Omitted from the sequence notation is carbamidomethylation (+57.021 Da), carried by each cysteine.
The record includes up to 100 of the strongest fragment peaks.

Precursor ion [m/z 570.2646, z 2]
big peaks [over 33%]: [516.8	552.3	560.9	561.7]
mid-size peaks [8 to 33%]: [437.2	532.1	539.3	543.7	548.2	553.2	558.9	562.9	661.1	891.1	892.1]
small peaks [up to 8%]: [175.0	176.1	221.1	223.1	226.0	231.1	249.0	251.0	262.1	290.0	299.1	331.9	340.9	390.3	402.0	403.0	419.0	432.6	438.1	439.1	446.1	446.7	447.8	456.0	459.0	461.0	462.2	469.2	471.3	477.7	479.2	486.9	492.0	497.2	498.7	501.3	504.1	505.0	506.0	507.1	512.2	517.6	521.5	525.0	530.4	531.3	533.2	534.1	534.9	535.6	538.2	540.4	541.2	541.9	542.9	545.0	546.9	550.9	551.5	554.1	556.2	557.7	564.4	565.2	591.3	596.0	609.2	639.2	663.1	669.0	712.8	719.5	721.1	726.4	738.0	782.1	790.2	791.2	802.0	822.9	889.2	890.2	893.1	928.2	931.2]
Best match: FTTEEEIDR [0.99]
Monoisotopic mass: 1138.5142 Da
Precursor error: +0.4 ppm
Intensity explained: 26%
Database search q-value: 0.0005
Observed mass: 1138.515 Da
Residues the ladder does not order: F1-T2
Peaks accounted for: 175.0: y1 +R | 290.0: y2 +D | 403.0: y3 +I | 532.1: y4 +E | 661.1: y5 +E | 790.2: y6 +E | 891.1: y7 +T | 249.0: b2 +FT | 479.2: b4 +TE | 437.2: y7-18^2 | 231.1: b2-18 | 331.9: b3-18 | 461.0: b4-18 | 221.1: a2 | 560.9: precursor-18^2 | 533.2: y4 isotope | 791.2: y6 isotope | 892.1: y7 isotope

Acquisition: Protease used: trypsin. Spectra were acquired by CID fragmentation. Low-resolution MS/MS; allow 0.5 m/z on fragment masses.